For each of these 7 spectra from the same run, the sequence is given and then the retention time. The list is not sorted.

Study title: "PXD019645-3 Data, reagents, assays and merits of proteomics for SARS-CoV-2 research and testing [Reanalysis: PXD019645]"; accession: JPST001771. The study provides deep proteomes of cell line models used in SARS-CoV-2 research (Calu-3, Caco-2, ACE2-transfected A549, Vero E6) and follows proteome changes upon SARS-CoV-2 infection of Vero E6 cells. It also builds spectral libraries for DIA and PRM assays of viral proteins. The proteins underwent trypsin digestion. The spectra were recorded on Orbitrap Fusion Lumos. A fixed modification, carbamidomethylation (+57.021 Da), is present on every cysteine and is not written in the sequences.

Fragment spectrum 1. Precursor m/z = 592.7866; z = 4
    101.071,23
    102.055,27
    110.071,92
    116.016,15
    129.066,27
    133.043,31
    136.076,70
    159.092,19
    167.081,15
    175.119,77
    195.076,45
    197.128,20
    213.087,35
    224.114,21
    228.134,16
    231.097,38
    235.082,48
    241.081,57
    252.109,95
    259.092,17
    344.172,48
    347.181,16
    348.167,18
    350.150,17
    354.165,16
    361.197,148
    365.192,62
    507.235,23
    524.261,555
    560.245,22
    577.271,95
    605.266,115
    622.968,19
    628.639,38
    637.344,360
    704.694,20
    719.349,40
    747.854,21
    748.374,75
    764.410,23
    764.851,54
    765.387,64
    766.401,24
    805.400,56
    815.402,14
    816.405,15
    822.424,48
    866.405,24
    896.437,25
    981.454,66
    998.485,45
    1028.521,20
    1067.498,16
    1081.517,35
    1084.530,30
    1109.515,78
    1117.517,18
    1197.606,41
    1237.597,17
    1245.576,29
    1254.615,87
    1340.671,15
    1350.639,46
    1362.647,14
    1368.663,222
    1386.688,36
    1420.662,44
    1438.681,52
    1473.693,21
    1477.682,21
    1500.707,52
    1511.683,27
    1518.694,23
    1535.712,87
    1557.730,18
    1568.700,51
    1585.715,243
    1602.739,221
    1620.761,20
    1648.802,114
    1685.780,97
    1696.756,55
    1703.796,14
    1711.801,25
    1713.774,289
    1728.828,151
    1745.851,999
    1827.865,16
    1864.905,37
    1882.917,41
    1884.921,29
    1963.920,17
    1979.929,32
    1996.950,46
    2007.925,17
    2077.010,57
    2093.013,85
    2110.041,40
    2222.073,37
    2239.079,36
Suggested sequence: EELNHPLGRPENCGQIYWR
Chance of being right: 99%
Fragment matches: 175.119 -> y1 +R, 361.197 -> y2 +W, 524.261 -> y3 +Y, 637.344 -> y4 +I, 822.424 -> y6 +GQ, 1535.712 -> y12, 1648.802 -> y13 +L, 1745.851 -> y14 +P, 1882.917 -> y15 +H, 1996.950 -> y16 +N, 2110.041 -> y17 +L, 2239.079 -> y18 +E, 259.092 -> b2 +EE, 2007.925 -> b17, 344.172 -> y2-NH3, 507.235 -> y3-NH3, 748.374 -> y5-NH3, 805.400 -> y6-NH3, 1518.694 -> y12-NH3, 1728.828 -> y14-NH3, 1864.905 -> y15-H2O, 1979.929 -> y16-NH3, 2093.013 -> y17-NH3, 241.081 -> b2-H2O, 354.165 -> b3-H2O, 605.266 -> b5-H2O, 815.402 -> b7-H2O, 1028.521 -> b9-H2O, 1254.615 -> b11-H2O, 1368.663 -> b12-H2O, 764.851 -> b13-H2O++, 1585.715 -> b14-H2O, 1713.774 -> b15-H2O, 102.055 -> a1, 231.097 -> a2, 224.114 -> internal-NH-CO, 228.134 -> internal-LN, 252.109 -> internal-NH, 350.150 -> internal-YW, 365.192 -> internal-LNH, 101.071 -> imm Q, 110.071 -> imm H, 133.043 -> imm C(cam), 136.076 -> imm Y, 159.092 -> imm W, 816.405 -> b7-H2O isotope
Retention time: 8.0 min

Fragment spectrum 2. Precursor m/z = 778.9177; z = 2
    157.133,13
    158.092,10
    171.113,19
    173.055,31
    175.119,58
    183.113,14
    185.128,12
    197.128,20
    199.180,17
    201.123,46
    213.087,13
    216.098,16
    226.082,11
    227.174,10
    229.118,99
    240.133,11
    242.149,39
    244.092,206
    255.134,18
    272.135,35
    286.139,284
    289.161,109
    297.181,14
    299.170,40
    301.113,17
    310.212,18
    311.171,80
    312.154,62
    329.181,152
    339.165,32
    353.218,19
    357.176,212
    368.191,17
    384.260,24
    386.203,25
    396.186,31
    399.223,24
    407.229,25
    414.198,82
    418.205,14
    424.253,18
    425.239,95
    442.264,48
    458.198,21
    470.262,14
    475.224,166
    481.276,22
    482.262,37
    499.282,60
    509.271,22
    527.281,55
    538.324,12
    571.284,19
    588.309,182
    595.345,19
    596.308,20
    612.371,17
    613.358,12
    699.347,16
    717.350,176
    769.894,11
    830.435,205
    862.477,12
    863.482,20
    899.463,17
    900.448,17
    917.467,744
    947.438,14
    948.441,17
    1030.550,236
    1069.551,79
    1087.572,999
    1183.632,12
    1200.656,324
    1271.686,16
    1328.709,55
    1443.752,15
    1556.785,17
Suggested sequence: LDGALGLSLEIGENR
Chance of being right: 99%
Fragment matches: 175.119 -> y1 +R, 289.161 -> y2 +N, 418.205 -> y3 +E, 475.224 -> y4 +G, 588.309 -> y5 +I, 717.350 -> y6 +E, 830.435 -> y7 +L, 917.467 -> y8 +S, 1030.550 -> y9 +L, 1087.572 -> y10 +G, 1200.656 -> y11 +L, 1271.686 -> y12 +A, 1328.709 -> y13 +G, 1443.752 -> y14 +D, 229.118 -> b2 +LD, 286.139 -> b3 +G, 357.176 -> b4 +A, 470.262 -> b5 +L, 527.281 -> b6 +G, 158.092 -> y1-NH3, 272.135 -> y2-NH3, 458.198 -> y4-NH3, 571.284 -> y5-NH3, 699.347 -> y6-H2O, 899.463 -> y8-H2O, 900.448 -> y8-NH3, 1183.632 -> y11-NH3, 339.165 -> b4-H2O, 509.271 -> b6-H2O, 201.123 -> a2, 329.181 -> a4, 442.264 -> a5, 157.133 -> internal-AL-CO, 171.113 -> internal-LG, 173.055 -> internal-DG, 185.128 -> internal-AL, 216.098 -> internal-EN-CO, 226.082 -> internal-EN-H2O, 242.149 -> internal-GAL, 244.092 -> internal-EN, 299.170 -> internal-GALG, 301.113 -> internal-GEN, 414.198 -> internal-IGEN
Retention time: 13.8 min

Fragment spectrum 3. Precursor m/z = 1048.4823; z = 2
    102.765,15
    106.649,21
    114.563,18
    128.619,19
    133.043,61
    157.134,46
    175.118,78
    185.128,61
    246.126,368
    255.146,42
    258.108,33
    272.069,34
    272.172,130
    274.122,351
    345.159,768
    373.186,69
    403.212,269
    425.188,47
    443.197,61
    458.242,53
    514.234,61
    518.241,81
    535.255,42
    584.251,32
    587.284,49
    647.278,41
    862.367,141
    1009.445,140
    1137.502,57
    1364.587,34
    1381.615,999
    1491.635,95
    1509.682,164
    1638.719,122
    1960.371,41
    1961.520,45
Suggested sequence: CLALEQPFQFSQEDMPR
Chance of being right: 99%
Fragment matches: 175.118 -> y1 +R, 272.172 -> y2 +P, 403.212 -> y3 +M, 518.241 -> y4 +D, 647.278 -> y5 +E, 862.367 -> y7 +SQ, 1009.445 -> y8 +F, 1137.502 -> y9 +Q, 1381.615 -> y11 +PF, 1509.682 -> y12 +Q, 1638.719 -> y13 +E, 274.122 -> b2 +CL, 345.159 -> b3 +A, 458.242 -> b4 +L, 587.284 -> b5 +E, 255.146 -> y2-NH3, 1364.587 -> y11-NH3, 133.043 -> a1, 246.126 -> a2, 157.134 -> internal-LA-CO, 185.128 -> internal-LA, 258.108 -> internal-EQ, 373.186 -> internal-QPF
Retention time: 13.9 min

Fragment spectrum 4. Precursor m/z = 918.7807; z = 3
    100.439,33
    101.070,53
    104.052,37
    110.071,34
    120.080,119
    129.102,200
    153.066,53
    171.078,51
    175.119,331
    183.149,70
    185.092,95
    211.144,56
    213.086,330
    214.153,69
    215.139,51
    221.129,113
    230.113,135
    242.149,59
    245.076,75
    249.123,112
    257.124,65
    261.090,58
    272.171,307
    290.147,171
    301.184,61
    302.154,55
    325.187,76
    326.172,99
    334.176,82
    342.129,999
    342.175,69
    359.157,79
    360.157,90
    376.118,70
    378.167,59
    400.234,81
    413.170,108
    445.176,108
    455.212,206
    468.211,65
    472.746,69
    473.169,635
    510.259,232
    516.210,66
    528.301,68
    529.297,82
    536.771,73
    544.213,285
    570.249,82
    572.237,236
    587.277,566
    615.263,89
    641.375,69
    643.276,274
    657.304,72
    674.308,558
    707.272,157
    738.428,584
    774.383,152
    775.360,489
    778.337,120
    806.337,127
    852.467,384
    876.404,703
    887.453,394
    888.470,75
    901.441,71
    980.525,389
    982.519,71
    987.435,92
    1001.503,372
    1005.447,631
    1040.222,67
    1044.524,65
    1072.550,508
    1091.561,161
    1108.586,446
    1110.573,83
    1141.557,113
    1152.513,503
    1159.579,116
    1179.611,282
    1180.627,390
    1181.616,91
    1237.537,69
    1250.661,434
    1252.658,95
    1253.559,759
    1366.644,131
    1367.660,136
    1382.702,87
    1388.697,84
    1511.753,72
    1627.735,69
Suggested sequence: KGTLGAMDLGGASTQITFETTSPAEDR
Chance of being right: 99%
Fragment matches: 175.119 -> y1 +R, 290.147 -> y2 +D, 587.277 -> y5 +PAE, 674.308 -> y6 +S, 775.360 -> y7 +T, 876.404 -> y8 +T, 1005.447 -> y9 +E, 1152.513 -> y10 +F, 1253.559 -> y11 +T, 1366.644 -> y12 +I, 774.383 -> b8, 887.453 -> b9 +L, 472.746 -> b10++ +G, 1001.503 -> b11 +G, 1072.550 -> b12 +A, 536.771 -> b12++, 1159.579 -> b13 +S, 1388.697 -> b15 +TQ, 570.249 -> y5-NH3, 987.435 -> y9-H2O, 1141.557 -> b13-H2O, 242.149 -> internal-LGA, 360.157 -> internal-MDL, 378.167 -> internal-TFE, 101.070 -> imm Q, 104.052 -> imm M, 120.080 -> imm F
Retention time: 11.8 min

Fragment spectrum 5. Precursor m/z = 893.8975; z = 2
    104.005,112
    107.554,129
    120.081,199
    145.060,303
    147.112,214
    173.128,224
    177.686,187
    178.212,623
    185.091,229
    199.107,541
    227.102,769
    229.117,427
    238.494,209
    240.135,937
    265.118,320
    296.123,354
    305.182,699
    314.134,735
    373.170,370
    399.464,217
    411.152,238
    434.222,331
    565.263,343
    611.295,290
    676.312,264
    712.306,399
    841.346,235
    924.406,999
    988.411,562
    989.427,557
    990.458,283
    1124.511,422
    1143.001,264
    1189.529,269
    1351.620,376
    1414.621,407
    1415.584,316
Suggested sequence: GSLDPESIFEM[Oxidation]METGK
Chance of being right: 95%
Fragment matches: 147.112 -> y1 +K, 305.182 -> y3 +TG, 434.222 -> y4 +E, 565.263 -> y5 +M, 712.306 -> y6 +M[Oxidation], 841.346 -> y7 +E, 988.411 -> y8 +F, 1414.621 -> y12, 145.060 -> b2 +GS, 373.170 -> b4 +LD, 924.406 -> y8-CH4SO, 240.135 -> b3-H2O, 296.123 -> internal-PES-H2O, 314.134 -> internal-PES, 120.081 -> imm F
Retention time: 15.9 min

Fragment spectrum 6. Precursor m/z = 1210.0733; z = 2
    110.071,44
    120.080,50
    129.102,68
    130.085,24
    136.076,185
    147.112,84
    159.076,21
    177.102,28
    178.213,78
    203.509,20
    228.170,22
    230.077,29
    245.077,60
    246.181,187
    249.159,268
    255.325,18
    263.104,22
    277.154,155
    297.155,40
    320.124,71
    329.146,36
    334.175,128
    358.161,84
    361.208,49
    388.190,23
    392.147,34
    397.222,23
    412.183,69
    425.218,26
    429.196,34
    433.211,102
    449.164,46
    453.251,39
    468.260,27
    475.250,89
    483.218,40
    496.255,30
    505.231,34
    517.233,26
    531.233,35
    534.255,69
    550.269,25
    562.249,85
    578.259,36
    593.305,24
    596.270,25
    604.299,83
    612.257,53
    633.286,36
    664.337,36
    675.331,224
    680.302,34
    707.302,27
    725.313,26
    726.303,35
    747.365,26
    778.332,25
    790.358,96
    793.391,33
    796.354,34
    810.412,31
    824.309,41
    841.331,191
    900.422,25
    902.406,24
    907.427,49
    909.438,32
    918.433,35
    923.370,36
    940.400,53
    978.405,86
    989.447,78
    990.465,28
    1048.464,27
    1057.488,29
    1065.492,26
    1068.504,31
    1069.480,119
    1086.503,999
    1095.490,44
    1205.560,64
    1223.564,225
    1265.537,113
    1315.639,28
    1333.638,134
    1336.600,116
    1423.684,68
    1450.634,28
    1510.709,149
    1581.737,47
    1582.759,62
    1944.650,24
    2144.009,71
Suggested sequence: YLGFDELASSLHPAQDAENDVK
Chance of being right: 99%
Fragment matches: 147.112 -> y1 +K, 246.181 -> y2 +V, 361.208 -> y3 +D, 475.250 -> y4 +N, 604.299 -> y5 +E, 675.331 -> y6 +A, 790.358 -> y7 +D, 989.447 -> y9 +AQ, 1086.503 -> y10 +P, 1223.564 -> y11 +H, 1423.684 -> y13 +SL, 1510.709 -> y14 +S, 1581.737 -> y15 +A, 277.154 -> b2 +YL, 334.175 -> b3 +G, 596.270 -> b5 +FD, 725.313 -> b6 +E, 909.438 -> b8 +LA, 1333.638 -> b12, 129.102 -> y1-H2O, 130.085 -> y1-NH3, 228.170 -> y2-H2O, 1069.480 -> y10-NH3, 1205.560 -> y11-H2O, 578.259 -> b5-H2O, 707.302 -> b6-H2O, 1065.492 -> b10-H2O, 1315.639 -> b12-H2O, 249.159 -> a2, 159.076 -> internal-AS, 230.077 -> internal-ND, 245.077 -> internal-DE, 263.104 -> internal-FD, 297.155 -> internal-PAQ, 320.124 -> internal-GFD, 329.146 -> internal-NDV, 358.161 -> internal-DEL, 392.147 -> internal-FDE, 412.183 -> internal-PAQD, 429.196 -> internal-DELA, 433.211 -> internal-LGFD, 449.164 -> internal-GFDE, 483.218 -> internal-PAQDA, 505.231 -> internal-FDEL, 612.257 -> internal-PAQDAE, 110.071 -> imm H, 120.080 -> imm F, 136.076 -> imm Y
Retention time: 13.0 min

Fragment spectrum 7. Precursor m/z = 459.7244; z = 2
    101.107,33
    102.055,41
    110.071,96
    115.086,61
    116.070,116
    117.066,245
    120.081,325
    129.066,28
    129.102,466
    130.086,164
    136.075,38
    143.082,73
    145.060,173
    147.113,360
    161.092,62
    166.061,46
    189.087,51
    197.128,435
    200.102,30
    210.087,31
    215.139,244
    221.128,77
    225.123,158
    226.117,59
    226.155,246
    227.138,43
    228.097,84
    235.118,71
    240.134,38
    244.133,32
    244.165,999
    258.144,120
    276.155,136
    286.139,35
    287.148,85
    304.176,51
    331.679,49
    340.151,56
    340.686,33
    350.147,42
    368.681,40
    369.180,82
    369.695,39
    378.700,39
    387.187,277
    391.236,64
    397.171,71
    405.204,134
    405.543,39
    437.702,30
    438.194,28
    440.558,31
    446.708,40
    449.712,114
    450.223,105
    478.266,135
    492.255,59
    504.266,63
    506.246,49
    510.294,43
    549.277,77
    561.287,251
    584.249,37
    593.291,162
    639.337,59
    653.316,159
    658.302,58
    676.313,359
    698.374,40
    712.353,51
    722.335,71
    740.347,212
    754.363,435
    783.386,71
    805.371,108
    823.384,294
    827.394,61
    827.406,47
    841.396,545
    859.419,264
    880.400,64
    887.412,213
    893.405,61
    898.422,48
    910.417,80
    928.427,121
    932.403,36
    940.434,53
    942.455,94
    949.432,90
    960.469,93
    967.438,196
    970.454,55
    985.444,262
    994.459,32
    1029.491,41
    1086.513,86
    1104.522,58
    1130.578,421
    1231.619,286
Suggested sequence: ELDGVEEK
Chance of being right: 99%
Fragment matches: 147.113 -> y1 +K, 276.155 -> y2 +E, 504.266 -> y4 +VE, 561.287 -> y5 +G, 676.313 -> y6 +D, 129.102 -> y1-H2O, 130.086 -> y1-NH3, 258.144 -> y2-H2O, 387.187 -> y3-H2O, 658.302 -> y6-H2O, 225.123 -> b2-H2O, 340.151 -> b3-H2O, 397.171 -> b4-H2O, 102.055 -> a1, 215.139 -> a2, 101.107 -> imm K
Retention time: 4.6 min